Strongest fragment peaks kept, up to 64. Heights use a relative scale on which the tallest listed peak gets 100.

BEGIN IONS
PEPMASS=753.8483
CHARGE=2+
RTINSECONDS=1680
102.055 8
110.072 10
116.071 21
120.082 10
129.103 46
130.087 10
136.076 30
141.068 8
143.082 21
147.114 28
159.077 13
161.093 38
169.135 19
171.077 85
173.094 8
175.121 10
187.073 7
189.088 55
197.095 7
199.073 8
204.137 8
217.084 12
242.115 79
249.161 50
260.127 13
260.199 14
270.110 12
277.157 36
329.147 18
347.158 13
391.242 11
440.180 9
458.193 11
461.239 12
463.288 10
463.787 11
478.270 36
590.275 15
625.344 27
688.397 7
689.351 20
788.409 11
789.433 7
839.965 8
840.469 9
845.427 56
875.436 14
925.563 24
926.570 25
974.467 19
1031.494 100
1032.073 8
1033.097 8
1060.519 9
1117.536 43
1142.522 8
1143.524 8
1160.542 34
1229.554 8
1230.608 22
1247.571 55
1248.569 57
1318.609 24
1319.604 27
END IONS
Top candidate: STASEGEGYFSMIK (firm, 99%)
Modified residues: none
Molecular formula: C65H99N15O24S
Error: +7.5 ppm
Cleavages seen: 12 of 13
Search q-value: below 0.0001
Source protein: Heme-binding protein A (DEACI_0294, A0A8S0W1P5)
Protein positions: 156-169
Order taken from the database: S1-T2
Assignments:
mz,ion
1031.494,y9
171.077,b2-H2O
242.115,b3-H2O
1248.569,y11 M+1
845.427,y7
189.088,b2
1247.571,y11
129.103,y1-H2O
161.093,a2
478.270,y4
1160.542,y10
136.076,imm(Y)
147.114,y1
1319.604,y12 M+1
625.344,y5
1318.609,y12
974.467,y8
329.147,b4-H2O
260.199,y2
159.077,internal-AS
260.127,b3
347.158,b4
217.084,internal-SE
391.242,y3
788.409,y6
458.193,b5-H2O
130.087,y1-NH3
120.082,imm(F)
1143.524,y10-NH3
173.094,internal-TA
1229.554,y11-H2O
141.068,internal-AS-H2O
1142.522,y10-H2O
199.073,internal-SE-H2O
102.055,imm(E)
187.073,internal-EG
Looks chimeric with: LYIGGQWVEGAEGK, 2+, precursor 753.89. Ions: y2 204.137, b2 277.157, y5 461.239, y7 689.351, y8 875.436, y10 1060.519, y11 1117.536

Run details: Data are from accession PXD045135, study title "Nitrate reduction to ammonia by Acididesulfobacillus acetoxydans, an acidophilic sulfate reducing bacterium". The sample was obtained from Acididesulfobacillus acetoxydans. Sample conditions: strain: DSM 29876; material: cells; medium: anoxic basal medium with glycerol and yeast extract; time: mid-exponential phase; treatment: nitrate as electron acceptor (20 mM nitrate). Proteolysis: trypsin. Fragment spectra were generated by HCD and measured on Orbitrap Exploris 480.